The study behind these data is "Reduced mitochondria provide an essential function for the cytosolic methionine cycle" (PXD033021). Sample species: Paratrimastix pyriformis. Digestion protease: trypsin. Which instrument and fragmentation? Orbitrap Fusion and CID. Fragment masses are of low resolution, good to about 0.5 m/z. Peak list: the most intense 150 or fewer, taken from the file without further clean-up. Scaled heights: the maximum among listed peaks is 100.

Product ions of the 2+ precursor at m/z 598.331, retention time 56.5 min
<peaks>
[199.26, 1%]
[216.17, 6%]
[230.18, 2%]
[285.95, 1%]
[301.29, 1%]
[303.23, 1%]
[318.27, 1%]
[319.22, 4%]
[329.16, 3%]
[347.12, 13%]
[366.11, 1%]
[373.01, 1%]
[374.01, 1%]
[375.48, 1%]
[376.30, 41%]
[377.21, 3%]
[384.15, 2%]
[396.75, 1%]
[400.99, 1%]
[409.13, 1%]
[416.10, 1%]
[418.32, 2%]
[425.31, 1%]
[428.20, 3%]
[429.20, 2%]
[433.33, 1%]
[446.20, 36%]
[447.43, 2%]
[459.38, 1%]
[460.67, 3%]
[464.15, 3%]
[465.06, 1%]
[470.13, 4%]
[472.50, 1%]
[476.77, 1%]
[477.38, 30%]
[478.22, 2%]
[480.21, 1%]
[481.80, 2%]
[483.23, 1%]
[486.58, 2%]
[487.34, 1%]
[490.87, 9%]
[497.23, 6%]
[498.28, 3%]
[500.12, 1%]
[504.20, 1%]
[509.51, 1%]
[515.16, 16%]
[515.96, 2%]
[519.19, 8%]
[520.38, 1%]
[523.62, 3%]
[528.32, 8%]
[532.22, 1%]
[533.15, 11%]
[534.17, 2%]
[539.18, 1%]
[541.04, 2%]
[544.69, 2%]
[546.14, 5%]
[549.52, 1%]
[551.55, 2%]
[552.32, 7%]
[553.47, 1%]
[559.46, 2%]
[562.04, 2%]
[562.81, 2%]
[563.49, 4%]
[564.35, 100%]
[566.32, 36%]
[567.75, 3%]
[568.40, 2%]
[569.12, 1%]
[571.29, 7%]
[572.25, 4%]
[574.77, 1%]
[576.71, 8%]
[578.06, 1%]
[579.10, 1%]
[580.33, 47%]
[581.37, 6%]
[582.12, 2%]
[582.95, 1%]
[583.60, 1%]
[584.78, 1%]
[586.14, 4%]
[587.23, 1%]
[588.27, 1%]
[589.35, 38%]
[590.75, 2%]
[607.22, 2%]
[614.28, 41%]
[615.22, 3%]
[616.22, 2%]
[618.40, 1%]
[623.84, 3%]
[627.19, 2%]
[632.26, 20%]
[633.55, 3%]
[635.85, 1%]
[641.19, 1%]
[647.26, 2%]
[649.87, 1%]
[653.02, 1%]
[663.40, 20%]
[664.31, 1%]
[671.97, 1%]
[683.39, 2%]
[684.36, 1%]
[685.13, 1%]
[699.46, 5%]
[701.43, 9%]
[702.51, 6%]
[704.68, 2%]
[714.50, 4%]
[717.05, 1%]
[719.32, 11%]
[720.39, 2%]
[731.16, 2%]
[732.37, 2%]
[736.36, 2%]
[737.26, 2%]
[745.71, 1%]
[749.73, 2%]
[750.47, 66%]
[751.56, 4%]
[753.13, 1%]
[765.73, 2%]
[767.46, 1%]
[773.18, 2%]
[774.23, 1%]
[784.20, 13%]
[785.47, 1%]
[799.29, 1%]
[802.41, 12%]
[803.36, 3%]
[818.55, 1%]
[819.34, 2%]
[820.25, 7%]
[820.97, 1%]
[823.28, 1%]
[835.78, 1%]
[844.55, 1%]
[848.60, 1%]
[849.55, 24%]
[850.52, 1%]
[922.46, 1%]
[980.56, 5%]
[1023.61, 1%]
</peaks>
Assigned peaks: 376.30 = y1, 477.38 = y2, 564.35 = y3, 663.40 = y4, 750.47 = y5, 849.55 = y6, 980.56 = y7, 490.87 = y7^2, 216.17 = b2, 347.12 = b3, 446.20 = b4, 533.15 = b5, 632.26 = b6, 719.32 = b7, 329.16 = b3-H2O, 428.20 = b4-H2O, 515.16 = b5-H2O, 614.28 = b6-H2O, 701.43 = b7-H2O, 802.41 = b8-H2O, 319.22 = a3, 589.35 = parent-H2O^2, 377.21 = y1 isotope, 478.22 = y2 isotope, 515.96 = b5-H2O isotope, 534.17 = b5 isotope, 664.31 = y4 isotope, 720.39 = b7 isotope, 751.56 = y5 isotope, 850.52 = y6 isotope
Proposed peptide: NTMVSVSTK(tmt) (confident, 99%)
Modifications: a TMT 6/10/11-plex tag on K9 | Calculated mass: 1194.6481 Da | Intensity explained: 61% | Cleavages seen: 7 of 8 | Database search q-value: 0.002 | From protein: Tubulin gamma chain (PAPYR_7514, A0ABQ8UFI4) | Measured neutral mass: 1194.647 Da